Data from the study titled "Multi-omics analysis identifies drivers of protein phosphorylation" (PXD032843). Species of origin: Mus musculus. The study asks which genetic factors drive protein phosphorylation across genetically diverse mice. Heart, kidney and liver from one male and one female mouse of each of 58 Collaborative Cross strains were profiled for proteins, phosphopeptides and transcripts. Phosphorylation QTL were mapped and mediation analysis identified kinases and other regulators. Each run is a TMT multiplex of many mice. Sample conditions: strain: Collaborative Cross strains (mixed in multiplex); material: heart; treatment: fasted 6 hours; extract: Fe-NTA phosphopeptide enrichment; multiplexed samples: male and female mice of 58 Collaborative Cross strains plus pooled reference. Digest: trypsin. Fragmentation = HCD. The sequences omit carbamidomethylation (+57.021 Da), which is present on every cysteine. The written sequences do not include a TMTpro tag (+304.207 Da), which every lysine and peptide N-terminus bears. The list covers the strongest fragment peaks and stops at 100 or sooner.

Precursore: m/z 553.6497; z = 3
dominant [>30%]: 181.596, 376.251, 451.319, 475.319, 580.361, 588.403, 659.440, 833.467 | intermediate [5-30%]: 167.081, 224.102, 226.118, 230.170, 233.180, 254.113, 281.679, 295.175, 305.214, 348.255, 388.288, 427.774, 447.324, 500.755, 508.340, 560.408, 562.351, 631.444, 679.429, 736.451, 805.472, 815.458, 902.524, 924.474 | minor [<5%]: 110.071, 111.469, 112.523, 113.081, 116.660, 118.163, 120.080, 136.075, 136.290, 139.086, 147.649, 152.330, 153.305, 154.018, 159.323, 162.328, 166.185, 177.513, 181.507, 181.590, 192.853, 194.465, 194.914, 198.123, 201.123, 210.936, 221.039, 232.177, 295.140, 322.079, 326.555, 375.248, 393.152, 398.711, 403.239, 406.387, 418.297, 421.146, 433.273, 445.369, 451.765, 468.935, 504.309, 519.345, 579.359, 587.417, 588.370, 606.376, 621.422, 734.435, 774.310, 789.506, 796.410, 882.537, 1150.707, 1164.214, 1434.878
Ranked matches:
- AVIAPS(+79.97)GVEK (0.99)
Modifications: phosphorylation on S6
Molecular formula: C59[13C]14H126N13[15N]4O23P
Theoretical neutral mass: 1657.9301 Da
Mass error: -1.7 ppm
Cleavages seen: 8 of 9
Protein: NADH dehydrogenase [ubiquinone] 1 beta subcomplex subunit 11, mitochondrial (Ndufb11, O09111)
Residues: 34-43
Taxon: Mus musculus
Observed mass: 1657.927 Da
Residues whose order the peaks leave open: P5-S6
Peak assignments: y1 at 451.32; y2 at 580.36; y3 at 679.43; y4 at 736.45; y6²⁺ at 500.76; b1 at 376.25; b2 at 475.32; b3 at 588.40; b4 at 659.44; y2-H2O at 562.35; y2-H2O²⁺ at 281.68; y5-H3PO4 at 805.47; y5-H3PO4²⁺ at 403.24; y6-H3PO4 at 902.52; y6-H3PO4²⁺ at 451.77; b7-H3PO4 at 882.54; a1 at 348.26; a2 at 447.32; a3 at 560.41; a4 at 631.44; int PS(+79.97)G at 322.08; int PS(+79.97)GV at 421.15; whole tag at 305.21